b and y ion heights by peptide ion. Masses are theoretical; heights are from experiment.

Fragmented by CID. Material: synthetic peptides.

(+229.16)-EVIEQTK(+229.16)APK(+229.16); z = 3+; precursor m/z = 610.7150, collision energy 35
188.64	38	y1^2+
272.69	19	y3^2+
359.21	423	b1
376.28	307	y1
451.32	250	y4^2+
473.33	941	y2
501.84	500	y5^2+
544.37	480	y3
565.87	864	y6^2+
571.37	269	b3
630.39	346	y7^2+
643.89	999	b7^2+
679.41	999	b8^2+
686.93	403	y8^2+
700.41	423	b4
727.93	77	b9^2+
736.47	442	y9^2+
828.47	519	b5
901.62	58	y4
929.51	58	b6
1002.67	173	y5
1130.73	38	y6
1259.77	19	y7
1286.77	19	b7
1357.81	38	b8

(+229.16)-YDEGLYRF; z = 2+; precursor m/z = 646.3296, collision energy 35
322.19	20	y2
393.23	70	b1
485.25	30	y3
508.26	999	b2
563.79	519	b7^2+
598.33	30	y4
637.30	450	b3
655.36	270	y5
694.32	100	b4
784.40	809	y6
807.41	380	b5
899.43	120	y7
970.47	190	b6

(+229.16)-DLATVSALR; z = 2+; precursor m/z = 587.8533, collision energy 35
175.12	210	y1
273.17	160	y5^2+
288.20	40	y2
345.20	889	b1
359.24	60	y3
446.27	140	y4
458.28	420	b2
529.32	529	b3
545.34	150	y5
630.37	539	b4
646.39	380	y6
717.43	609	y7
729.43	420	b5
816.47	440	b6
830.51	999	y8
887.50	639	b7
1000.59	539	b8

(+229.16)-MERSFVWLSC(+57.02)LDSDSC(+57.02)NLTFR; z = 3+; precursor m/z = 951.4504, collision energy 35
322.19	20	y2
323.68	10	b3^2+
361.21	20	b1
423.24	50	y3
440.73	10	b5^2+
490.25	80	b2
536.32	10	y4
583.30	140	b7^2+
639.85	190	b8^2+
650.36	30	y5
683.36	80	b9^2+
763.38	160	b10^2+
810.39	50	y6
819.92	140	b11^2+
844.37	20	y14^2+
877.43	999	b12^2+
880.45	50	b5
897.42	480	y7
920.95	160	b13^2+
937.41	10	y15^2+
978.46	490	b14^2+
979.52	150	b6
1012.45	100	y8
1021.98	50	b15^2+
1099.48	440	y9
1101.99	30	b16^2+
1159.02	90	b17^2+
1165.60	80	b7
1182.05	20	y19^2+
1214.51	250	y10
1215.56	190	b18^2+
1246.57	30	y20^2+
1266.08	50	b19^2+
1278.69	100	b8
1327.59	80	y11
1339.62	70	b20^2+
1365.72	30	b9
1487.63	50	y12
1525.75	10	b10
1574.66	110	y13
1687.74	20	y14
1873.82	10	y15

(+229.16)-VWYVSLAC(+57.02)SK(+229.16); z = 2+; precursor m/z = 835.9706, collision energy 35
329.24	270	b1
376.28	80	y1
463.31	110	y2
515.32	999	b2
623.34	300	y3
671.85	30	y9^2+
678.38	420	b3
694.38	410	y4
777.45	410	b4
807.46	190	y5
864.48	170	b5
894.49	569	y6
977.57	100	b6
993.56	330	y7
1048.60	160	b7
1156.62	280	y8
1208.63	50	b8
1295.67	30	b9
1342.70	410	y9